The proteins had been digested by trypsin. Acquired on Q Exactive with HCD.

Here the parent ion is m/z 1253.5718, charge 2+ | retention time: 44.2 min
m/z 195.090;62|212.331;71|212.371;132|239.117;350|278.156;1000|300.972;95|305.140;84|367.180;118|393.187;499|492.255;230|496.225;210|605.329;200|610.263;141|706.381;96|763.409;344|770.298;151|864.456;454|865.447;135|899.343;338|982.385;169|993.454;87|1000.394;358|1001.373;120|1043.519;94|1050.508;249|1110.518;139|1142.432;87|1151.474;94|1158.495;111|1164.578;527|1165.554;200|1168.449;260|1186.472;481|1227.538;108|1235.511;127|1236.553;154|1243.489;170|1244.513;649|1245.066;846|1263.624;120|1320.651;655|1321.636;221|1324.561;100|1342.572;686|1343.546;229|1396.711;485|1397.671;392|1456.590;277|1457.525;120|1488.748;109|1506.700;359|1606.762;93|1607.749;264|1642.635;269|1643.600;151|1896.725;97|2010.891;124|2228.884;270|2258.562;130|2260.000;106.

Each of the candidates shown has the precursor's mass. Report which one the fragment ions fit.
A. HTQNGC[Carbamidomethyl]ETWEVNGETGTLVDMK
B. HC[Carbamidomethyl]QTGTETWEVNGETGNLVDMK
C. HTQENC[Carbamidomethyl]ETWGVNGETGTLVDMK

Answer: C

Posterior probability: 0.99
Fragment annotation: 278.156 [y2], 393.187 [y3], 492.255 [y4], 605.329 [y5], 706.381 [y6], 763.409 [y7], 864.456 [y8], 1050.508 [y10], 1164.578 [y11], 1263.624 [y12], 1320.651 [y13], 1506.700 [y14], 1607.749 [y15], 2010.891 [y18], 239.117 [b2], 367.180 [b3], 496.225 [b4], 610.263 [b5], 770.298 [b6], 899.343 [b7], 1000.394 [b8], 1186.472 [b9], 1243.489 [b10], 1342.572 [b11], 1456.590 [b12], 1642.635 [b14], 1488.748 [y14-H2O], 982.385 [b8-H2O], 1168.449 [b9-H2O], 1324.561 [b11-H2O], 1245.066 [precursor-NH3++]